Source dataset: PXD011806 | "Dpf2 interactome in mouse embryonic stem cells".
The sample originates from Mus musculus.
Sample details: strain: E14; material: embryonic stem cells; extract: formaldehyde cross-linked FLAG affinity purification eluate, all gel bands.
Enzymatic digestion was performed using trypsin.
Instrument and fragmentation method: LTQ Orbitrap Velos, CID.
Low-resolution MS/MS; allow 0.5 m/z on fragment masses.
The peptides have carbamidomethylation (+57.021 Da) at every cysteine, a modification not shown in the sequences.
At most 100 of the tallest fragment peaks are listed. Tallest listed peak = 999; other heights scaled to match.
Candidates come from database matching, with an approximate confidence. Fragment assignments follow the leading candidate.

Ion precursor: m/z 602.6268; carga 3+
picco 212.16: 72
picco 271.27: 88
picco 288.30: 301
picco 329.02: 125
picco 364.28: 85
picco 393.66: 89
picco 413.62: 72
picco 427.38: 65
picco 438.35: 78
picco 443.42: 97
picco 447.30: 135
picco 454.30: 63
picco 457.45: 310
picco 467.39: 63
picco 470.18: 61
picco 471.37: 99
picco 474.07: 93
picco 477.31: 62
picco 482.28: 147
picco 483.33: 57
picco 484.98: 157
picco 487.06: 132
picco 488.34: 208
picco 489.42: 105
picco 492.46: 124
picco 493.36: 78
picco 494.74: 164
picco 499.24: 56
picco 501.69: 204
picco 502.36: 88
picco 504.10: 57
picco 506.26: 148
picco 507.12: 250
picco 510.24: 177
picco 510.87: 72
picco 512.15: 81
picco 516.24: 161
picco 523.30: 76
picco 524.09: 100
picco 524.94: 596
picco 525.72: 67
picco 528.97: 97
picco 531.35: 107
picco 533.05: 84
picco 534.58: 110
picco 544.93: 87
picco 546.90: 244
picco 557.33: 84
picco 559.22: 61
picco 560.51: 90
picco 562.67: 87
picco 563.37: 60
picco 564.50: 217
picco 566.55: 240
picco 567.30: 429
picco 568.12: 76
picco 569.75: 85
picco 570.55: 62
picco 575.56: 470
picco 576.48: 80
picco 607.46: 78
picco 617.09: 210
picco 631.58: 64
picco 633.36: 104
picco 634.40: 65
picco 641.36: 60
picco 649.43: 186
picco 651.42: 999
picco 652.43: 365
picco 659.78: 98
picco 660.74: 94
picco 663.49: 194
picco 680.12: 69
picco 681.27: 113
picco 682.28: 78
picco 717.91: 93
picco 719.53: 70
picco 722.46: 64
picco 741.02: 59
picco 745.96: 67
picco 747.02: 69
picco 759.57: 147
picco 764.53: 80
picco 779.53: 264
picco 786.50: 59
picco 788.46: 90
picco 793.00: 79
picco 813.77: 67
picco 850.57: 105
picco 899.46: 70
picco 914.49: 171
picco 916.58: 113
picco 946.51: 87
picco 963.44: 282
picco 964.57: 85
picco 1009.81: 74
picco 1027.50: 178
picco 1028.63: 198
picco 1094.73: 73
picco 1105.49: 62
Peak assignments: {"271.27": "y2-NH3+", "288.30": "y2+", "457.45": "b7++", "482.28": "a4+", "488.34": "y4+", "510.24": "b4+", "510.87": "y8++", "575.56": "y9++", "633.36": "y5-H2O+", "651.42": "y5+", "652.43": "y5+ iso1", "659.78": "b10++", "779.53": "y6+", "786.50": "b6+", "914.49": "b7+", "1027.50": "b8+"}
Top candidate: (-17.03)-QNFHM(+15.99)EQLKYAELR
ID confidence: secure, 99%
PTMs: cyclisation to pyroglutamate on the N-terminus and oxidation on M5 | Elemental formula: C80H120N22O24S | Intensity explained: 30% | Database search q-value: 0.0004 | From protein: SWI/SNF complex subunit SMARCC1 (Smarcc1, P97496) | Residues: 939-952 | Residues whose order the peaks leave open: Q1-H4, A11-E12, L13-R14